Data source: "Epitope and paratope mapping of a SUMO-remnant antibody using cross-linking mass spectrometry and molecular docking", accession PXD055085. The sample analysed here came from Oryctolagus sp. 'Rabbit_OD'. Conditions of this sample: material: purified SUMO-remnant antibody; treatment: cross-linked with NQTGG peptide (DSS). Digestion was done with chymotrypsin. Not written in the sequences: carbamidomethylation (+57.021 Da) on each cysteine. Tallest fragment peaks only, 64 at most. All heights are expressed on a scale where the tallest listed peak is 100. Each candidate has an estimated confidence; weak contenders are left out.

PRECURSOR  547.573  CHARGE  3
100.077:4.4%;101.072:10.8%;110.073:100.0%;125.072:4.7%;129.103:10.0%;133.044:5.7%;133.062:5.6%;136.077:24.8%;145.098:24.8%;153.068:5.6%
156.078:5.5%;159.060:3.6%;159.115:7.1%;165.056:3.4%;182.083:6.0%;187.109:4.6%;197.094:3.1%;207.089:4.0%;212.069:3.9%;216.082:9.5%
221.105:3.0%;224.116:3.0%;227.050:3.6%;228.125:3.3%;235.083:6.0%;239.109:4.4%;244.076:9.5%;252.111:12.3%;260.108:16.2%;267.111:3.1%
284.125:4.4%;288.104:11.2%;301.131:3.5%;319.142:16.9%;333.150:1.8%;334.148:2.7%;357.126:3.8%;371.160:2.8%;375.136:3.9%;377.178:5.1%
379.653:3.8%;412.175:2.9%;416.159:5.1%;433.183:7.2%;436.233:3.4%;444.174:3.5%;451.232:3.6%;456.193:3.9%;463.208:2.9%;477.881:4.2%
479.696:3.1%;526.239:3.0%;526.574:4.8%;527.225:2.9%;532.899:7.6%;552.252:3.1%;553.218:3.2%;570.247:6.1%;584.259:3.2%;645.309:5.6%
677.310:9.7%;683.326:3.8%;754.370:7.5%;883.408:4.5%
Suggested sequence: [Delta:H(2)C(2)]-TCSVM[Oxidation]HEALHNHY
Assignment confidence: fairly confident
Mods: an acetaldehyde adduct on the N-terminus and oxidation on M5; Bonds covered: 10 of 12; Measured neutral mass: 1639.697 Da
Ions assigned:
imm. H 110.073
imm. Y 136.077
y2 319.142
a2 260.108
int(HN) 252.111
b2 288.104
y11 2+ 677.310
y6 754.370
y3 433.183
int(SV-CO) 159.115
y4 570.247
y1 182.083
imm. C(cam) 133.044
y11-CH4SO 2+ 645.309
y3-NH3 416.159
precursor-CH4SO 3+ 13C 526.574
int(SV) 187.109
y7 883.408
a1 100.077
b3 375.136
b4-H2O 456.193
y5 683.326
b3-H2O 357.126
b6 2+ 379.653
int(HEAL) 451.232
b7 2+ 444.174
y2-H2O 301.131
int(ALHN) 436.233
y4-NH3 553.218
y9 2+ 584.259
b8 2+ 479.696
int(HE) 267.111
precursor-CH4SO 3+ 526.239
int(HN-CO) 224.116
int(SVM[Oxidation]) 334.148